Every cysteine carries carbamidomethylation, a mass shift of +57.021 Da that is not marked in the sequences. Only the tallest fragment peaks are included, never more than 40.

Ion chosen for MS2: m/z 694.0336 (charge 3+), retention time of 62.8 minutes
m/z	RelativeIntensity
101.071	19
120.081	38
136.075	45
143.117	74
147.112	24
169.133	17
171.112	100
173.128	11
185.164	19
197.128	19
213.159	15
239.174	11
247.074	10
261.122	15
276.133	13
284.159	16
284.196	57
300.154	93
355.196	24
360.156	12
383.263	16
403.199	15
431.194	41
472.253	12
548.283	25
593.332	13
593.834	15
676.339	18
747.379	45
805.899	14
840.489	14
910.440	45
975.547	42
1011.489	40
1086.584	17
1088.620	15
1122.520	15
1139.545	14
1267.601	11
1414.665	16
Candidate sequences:
  AVLVSPVFQQTYAQCQLK 99%
Modifications: only the fixed ones
Formula: C94H150N24O27S
Mass error: -1.6 ppm
Share of listed intensity explained: 68%
Neutral mass: 2079.079 Da
Matched peaks:
* 101.071 = imm(Q)
* 120.081 = imm(F)
* 136.075 = imm(Y)
* 143.117 = a2
* 147.112 = y1
* 169.133 = internal-PV-CO
* 171.112 = b2
* 185.164 = internal-VL-CO
* 197.128 = internal-PV
* 213.159 = internal-VL
* 276.133 = internal-FQ
* 284.159 = internal-VSP
* 284.196 = b3
* 383.263 = b4
* 472.253 = internal-PVFQ
* 548.283 = y4
* 676.339 = y5
* 747.379 = y6
* 805.899 = y13(2+)
* 910.440 = y7
* 1011.489 = y8
* 1122.520 = y9-NH3
* 1139.545 = y9
* 1267.601 = y10
* 1414.665 = y11

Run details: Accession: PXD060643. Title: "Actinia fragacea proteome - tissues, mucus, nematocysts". The sample was obtained from Actinia fragacea. Sample details: material: nematocysts; extract: SDT buffer protein extract, trypsin digest. Protease used: trypsin. Acquisition instrument: Q Exactive HF.